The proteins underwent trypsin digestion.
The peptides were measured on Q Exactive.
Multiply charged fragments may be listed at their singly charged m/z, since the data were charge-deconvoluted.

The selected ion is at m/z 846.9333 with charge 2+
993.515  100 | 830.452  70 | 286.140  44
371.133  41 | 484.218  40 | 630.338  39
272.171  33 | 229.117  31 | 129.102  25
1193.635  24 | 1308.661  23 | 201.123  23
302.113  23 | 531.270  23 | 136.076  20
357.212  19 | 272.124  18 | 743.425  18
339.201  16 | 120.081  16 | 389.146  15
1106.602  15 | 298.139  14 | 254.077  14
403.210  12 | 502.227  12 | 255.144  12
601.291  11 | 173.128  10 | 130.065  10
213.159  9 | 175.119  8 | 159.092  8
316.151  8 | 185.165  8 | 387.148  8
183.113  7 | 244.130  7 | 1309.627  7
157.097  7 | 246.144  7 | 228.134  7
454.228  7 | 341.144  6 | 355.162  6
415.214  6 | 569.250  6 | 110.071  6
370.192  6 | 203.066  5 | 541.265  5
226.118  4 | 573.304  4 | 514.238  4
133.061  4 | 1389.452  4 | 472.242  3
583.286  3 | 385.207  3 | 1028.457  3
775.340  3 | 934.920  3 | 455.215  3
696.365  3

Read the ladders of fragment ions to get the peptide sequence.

Given a precursor m/z of 846.9333 and a charge of 2+, the neutral mass equals 1691.852 Da.

y series, read from the C-terminus, starting from water plus a proton (19.018):
y1 175.119: +156.101 = R
y2 272.171: +97.052 = P
y3 403.210: +131.039 = M
y4 531.270: +128.060 = Q
y5 630.338: +99.068 = V
y6 743.425: +113.087 = L/I
y7 830.452: +87.027 = S
y8 993.515: +163.063 = Y
y9 1106.602: +113.087 = L/I
y10 1193.635: +87.033 = S
y11 1308.661: +115.026 = D
How far from the last y ion to MH+? 384.20 = an open gap

b series (read from the N-terminus; start 1.007, a proton):
b2 229.117: +228.110 = a gap, perhaps D + L/I, or E + V, or M + P
b3 286.140: +57.023 = G
b4 385.207: +99.067 = V

Sequence with mass gaps: {228.110}GVDSLYSLVQMPR. Mass does not tell L from I, so L stands for either.

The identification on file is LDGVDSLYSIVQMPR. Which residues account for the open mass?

LD accounts for the 228.110 gap (calc. 228.111).
Total: 1691.855 Da calculated, 1691.852 Da from the precursor.

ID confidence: high
Annotation: 175.12 -> y1 +R, 272.17 -> y2 +P, 403.21 -> y3 +M, 531.27 -> y4 +Q, 630.34 -> y5 +V, 743.43 -> y6 +I, 830.45 -> y7 +S, 993.52 -> y8 +Y, 1106.60 -> y9 +L, 1193.64 -> y10 +S, 1308.66 -> y11 +D, 229.12 -> b2 +LD, 286.14 -> b3 +G, 385.21 -> b4 +V, 255.14 -> y2-NH3, 514.24 -> y4-NH3, 569.25 -> b6-H2O, 201.12 -> a2, 357.21 -> a4, 129.10 -> internal GV-CO, 157.10 -> internal GV, 185.17 -> internal IV-CO, 203.07 -> internal DS, 213.16 -> internal IV, 228.13 -> internal VQ, 272.12 -> internal DGV, 298.14 -> internal DSL-H2O, 316.15 -> internal DSL, 387.15 -> internal DGVD, 136.08 -> imm(Y)